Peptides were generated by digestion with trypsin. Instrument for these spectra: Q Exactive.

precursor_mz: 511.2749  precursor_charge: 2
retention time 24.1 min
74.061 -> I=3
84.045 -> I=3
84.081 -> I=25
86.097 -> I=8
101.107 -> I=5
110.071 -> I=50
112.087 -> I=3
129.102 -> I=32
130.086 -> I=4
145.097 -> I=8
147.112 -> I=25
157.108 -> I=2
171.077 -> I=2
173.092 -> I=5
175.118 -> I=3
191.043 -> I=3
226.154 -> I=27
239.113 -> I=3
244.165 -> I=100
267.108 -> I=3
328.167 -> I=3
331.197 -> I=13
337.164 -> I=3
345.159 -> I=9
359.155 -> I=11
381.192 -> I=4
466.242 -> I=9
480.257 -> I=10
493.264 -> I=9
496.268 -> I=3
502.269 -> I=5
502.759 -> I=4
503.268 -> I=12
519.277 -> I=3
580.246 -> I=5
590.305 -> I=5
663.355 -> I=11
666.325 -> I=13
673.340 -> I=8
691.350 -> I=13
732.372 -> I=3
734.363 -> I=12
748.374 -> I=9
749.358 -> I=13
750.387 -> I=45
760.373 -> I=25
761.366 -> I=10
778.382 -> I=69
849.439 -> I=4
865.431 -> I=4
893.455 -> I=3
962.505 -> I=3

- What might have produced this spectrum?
  #1 RFAQSTSPK, probability 99%

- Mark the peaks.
  immonium T = 74.061 | immonium Q-NH3 = 84.045 | immonium K-NH3 = 84.081 | immonium K = 101.107 | immonium R-NH3 = 112.087 | y1-H2O = 129.102 | y1-NH3 = 130.086 | y1 = 147.112 | y2-H2O = 226.154 | y2 = 244.165 | y3 = 331.197 | p-H2O++ = 502.269 | p-NH3++ = 502.759 | b4 = 503.268 | y5 = 519.277 | b5 = 590.305 | a6 = 663.355 | b6-H2O = 673.340 | b6 = 691.350 | a7 = 750.387 | b7-H2O = 760.373 | b7 = 778.382